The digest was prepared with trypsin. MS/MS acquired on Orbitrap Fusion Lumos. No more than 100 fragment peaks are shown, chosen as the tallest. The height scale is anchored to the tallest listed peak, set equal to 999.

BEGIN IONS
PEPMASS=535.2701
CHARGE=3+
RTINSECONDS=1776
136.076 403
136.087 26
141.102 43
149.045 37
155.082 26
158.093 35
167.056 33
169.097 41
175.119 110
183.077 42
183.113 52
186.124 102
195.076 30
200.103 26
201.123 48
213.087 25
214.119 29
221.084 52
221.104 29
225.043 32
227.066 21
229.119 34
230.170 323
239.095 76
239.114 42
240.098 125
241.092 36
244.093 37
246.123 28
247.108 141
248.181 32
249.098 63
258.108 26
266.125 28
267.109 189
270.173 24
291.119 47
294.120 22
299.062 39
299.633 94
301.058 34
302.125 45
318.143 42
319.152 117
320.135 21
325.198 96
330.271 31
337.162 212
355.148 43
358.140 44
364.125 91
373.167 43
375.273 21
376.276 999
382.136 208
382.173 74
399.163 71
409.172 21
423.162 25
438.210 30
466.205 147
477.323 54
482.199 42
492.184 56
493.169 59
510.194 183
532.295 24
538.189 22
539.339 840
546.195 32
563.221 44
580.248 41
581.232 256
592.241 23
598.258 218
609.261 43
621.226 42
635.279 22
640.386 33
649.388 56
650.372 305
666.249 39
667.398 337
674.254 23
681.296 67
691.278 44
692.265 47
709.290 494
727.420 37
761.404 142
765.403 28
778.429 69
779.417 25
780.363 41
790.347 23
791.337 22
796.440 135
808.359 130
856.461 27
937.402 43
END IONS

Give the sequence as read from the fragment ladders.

Neutral mass 1602.788 Da (precursor m/z 535.2701, 3+).

Start at 19.018 (water plus a proton) and follow the y series from the C-terminus:
y1 376.276: +357.258 = K(+229.16)
y2 539.339: +163.063 = Y
y3 667.398: +128.059 = Q
y4 796.440: +129.042 = E
Going from the last y ion to the whole peptide (MH+): 807.36 = unidentified residues

Here is the b series, read from the N-terminus and starting from a proton (1.007):
b2 200.103: +199.096 = a mass that would fit A + Q
b3 337.162: +137.059 = H
b4 466.205: +129.043 = E
b5 581.232: +115.027 = D
b6 709.290: +128.058 = Q
b7 808.359: +99.069 = V
b8 937.402: +129.043 = E
Spacing between the final b ion and MH+ minus water: 648.38 = unidentified residues

So far the sequence reads (199.096 Da)HEDQVEQYK[TMT6plex], with masses in place of the unread parts.

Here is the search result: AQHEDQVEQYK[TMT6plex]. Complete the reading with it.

199.096 = AQ (calculated 199.096)
Calculated mass 1602.784 Da; observed 1602.788 Da.

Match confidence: 99%
Assigned peaks:
Y immonium 136.076
b2-NH3+ 183.077
b2+ 200.103
int. VE-CO 201.123
int. VE 229.119
intact tag 230.170
int. HE-CO 239.114
int. EQ-H2O 240.098
int. DQ 244.093
int. HE-H2O 249.098
int. EQ 258.108
int. QH 266.125
int. HE 267.109
y2++ 270.173
b5++ 291.119
b3-H2O+ 319.152
b3-NH3+ 320.135
b3+ 337.162
b6++ 355.148
int. HED-H2O 364.125
y1+ 376.276
int. HED 382.136
a4+ 438.210
b4+ 466.205
int. QHED 510.194
y2+ 539.339
b5-H2O+ 563.221
b5+ 581.232
y3-H2O+ 649.388
y3-NH3+ 650.372
y3+ 667.398
a6+ 681.296
b6-H2O+ 691.278
b6-NH3+ 692.265
b6+ 709.290
y4-H2O+ 778.429
y4-NH3+ 779.417
a7+ 780.363
b7-H2O+ 790.347
b7-NH3+ 791.337
y4+ 796.440
b7+ 808.359
b8+ 937.402